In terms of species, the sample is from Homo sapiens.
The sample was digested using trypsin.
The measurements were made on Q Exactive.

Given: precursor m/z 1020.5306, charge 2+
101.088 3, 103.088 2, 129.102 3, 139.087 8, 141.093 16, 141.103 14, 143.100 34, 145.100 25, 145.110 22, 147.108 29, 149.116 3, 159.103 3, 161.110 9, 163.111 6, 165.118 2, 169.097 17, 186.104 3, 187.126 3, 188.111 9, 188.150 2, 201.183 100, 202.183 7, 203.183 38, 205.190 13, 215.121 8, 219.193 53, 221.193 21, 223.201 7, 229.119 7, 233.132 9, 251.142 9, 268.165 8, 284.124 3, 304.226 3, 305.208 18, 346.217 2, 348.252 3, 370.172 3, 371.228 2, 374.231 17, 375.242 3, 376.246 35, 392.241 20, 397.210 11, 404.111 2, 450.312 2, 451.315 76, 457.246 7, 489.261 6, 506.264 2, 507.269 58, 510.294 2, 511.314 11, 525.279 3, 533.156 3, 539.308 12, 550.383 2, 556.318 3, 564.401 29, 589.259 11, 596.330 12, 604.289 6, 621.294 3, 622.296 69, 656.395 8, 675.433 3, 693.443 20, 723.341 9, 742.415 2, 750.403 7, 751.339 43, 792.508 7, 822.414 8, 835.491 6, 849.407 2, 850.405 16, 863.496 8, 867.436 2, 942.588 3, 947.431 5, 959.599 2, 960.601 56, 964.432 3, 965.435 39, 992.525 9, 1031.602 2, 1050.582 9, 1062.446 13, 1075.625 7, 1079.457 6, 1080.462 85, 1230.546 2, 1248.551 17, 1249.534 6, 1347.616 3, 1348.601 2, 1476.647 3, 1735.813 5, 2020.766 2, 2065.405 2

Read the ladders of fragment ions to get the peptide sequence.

A precursor at m/z 1020.5306 with charge 2+ means a neutral mass of 2039.047 Da.

Here is the y series, read from the C-terminus and starting from water plus a proton (19.018):
y1 451.315: +432.297 = K(+304.21)
y2 564.401: +113.086 = L/I
y3 693.443: +129.042 = E
y4 792.508: +99.065 = V
y6 960.601: +168.093 = maybe A + P; order not shown
y7 1075.625: +115.024 = D
Mass difference, last y ion to MH+: 964.43 = a stretch of undetermined residues

b series read N-terminus first; origin at a proton (1.007):
b1 392.241: +391.234 = S with the terminal +304.21
b2 507.269: +115.028 = D
b3 622.296: +115.027 = D
b4 751.339: +129.043 = E
b5 850.405: +99.066 = V
b6 965.435: +115.030 = D
b7 1080.462: +115.027 = D
b9 1248.551: +168.089 = maybe A + P; order not shown
b10 1347.616: +99.065 = V
b11 1476.647: +129.031 = E
Interval from the last b ion to the full peptide (MH+ less H2O): 545.40 = maybe K(+304.21) + L/I; order not shown

That gives [iTRAQ8plex]-SDDEVDD<gap 168.089>VELK[iTRAQ8plex]; these steps do not settle the rest. Any L could be I.

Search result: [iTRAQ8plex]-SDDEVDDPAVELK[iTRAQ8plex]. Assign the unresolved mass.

- PA: calculated 168.090, observed 168.089
Whole peptide: calculated 2039.052 Da, measured 2039.047.

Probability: 99%
Marked peaks: internal-PA-CO at 141.103, internal-PA at 169.097, internal-EV at 229.119, internal-PAV at 268.165, internal-DPA at 284.124, b1 at 392.241, internal-PAVE at 397.210, y1 at 451.315, b2-H2O at 489.261, b2 at 507.269, internal-PAVEL at 510.294, y2 at 564.401, b3-H2O at 604.289, b3 at 622.296, y3-H2O at 675.433, y3 at 693.443, a4 at 723.341, b4 at 751.339, y4 at 792.508, a5 at 822.414, b5 at 850.405, y6-H2O at 942.588, b6-H2O at 947.431, y6 at 960.601, b6 at 965.435, b7-H2O at 1062.446, y7 at 1075.625, b7 at 1080.462, b9-H2O at 1230.546, b9 at 1248.551, b10 at 1347.616, b11 at 1476.647